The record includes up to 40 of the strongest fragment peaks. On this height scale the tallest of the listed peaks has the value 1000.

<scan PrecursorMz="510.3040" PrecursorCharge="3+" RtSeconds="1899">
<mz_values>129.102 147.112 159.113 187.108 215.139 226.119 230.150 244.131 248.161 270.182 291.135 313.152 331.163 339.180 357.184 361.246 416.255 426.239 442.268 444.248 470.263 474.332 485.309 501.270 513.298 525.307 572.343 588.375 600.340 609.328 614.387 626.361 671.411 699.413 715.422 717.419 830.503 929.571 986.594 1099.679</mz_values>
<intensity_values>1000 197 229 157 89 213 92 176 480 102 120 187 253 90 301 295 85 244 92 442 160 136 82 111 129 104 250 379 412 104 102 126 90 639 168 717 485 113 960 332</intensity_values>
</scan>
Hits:
- VSDKIGVIENLLTK 0.99
Mods: none
Calculated monoisotopic mass: 1527.8872 Da
Cleavages seen: 13 of 13
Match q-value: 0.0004
Protein: Phosphoglycerate kinase (pgk, Q8RFN7)
Protein positions: 205-218
Organism: Fusobacterium nucleatum
Measured neutral mass: 1527.890 Da
Order not shown by the fragments: none
Labelled peaks:
y(1)-H2O: 129.102
y(1): 147.112
a(2): 159.113
b(2): 187.108
int. LT: 215.139
y(2)-H2O: 230.150
int. DK: 244.131
y(2): 248.161
int. IGV: 270.182
int. SDK-H2O: 313.152
int. SDK: 331.163
y(3): 361.246
int. NLLT: 442.268
int. SDKI: 444.248
int. IENL: 470.263
y(4): 474.332
b(5)-H2O: 525.307
a(6): 572.343
y(5): 588.375
b(6): 600.340
y(11)^2: 614.387
a(7): 671.411
b(7): 699.413
y(13)^2: 715.422
y(6): 717.419
y(7): 830.503
y(8): 929.571
y(9): 986.594
y(10): 1099.679

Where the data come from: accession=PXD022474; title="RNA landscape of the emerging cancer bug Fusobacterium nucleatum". The analysed material came from Fusobacterium nucleatum subsp. nucleatum ATCC 23726. The sample: strain: ATCC 23726. The proteins were cleaved with trypsin. The mass spectrometer used was Orbitrap Fusion, with HCD as the fragmentation method.